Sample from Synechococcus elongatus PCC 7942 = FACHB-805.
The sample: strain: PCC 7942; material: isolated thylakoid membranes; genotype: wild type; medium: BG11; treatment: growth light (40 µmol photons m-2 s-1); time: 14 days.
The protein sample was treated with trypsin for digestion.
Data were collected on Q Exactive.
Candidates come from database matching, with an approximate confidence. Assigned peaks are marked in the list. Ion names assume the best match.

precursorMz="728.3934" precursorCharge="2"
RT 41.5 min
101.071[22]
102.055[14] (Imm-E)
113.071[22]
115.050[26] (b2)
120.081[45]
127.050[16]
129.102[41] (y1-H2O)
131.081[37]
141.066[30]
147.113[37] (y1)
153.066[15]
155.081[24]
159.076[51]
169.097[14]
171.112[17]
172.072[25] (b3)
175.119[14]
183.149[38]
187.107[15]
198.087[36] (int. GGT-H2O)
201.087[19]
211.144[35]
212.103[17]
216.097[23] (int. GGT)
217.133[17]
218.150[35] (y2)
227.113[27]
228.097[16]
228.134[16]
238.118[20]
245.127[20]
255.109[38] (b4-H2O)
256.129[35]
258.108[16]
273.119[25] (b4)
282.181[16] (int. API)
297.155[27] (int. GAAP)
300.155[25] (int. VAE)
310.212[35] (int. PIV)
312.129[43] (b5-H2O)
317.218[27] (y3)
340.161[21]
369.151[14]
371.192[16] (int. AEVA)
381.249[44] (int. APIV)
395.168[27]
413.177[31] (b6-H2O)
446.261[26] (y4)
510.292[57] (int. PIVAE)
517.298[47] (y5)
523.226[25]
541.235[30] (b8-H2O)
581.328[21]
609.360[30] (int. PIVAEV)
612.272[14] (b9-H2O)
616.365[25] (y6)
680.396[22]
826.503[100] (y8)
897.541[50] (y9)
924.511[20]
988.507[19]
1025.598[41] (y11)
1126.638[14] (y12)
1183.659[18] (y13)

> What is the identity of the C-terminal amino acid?
Lysine [K].

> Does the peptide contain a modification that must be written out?
Modifications to report: none.

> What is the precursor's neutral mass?
Applying (m/z − 1.00728) × 2 yields 1454.772 Da.

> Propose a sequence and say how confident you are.
GGGTGTGAAPIVAEVAK, probability 0.99

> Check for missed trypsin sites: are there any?
Missed sites: 0.

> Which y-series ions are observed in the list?
y1, y2, y3, y4, y5, y6, y8, y9, y11, y12 and y13.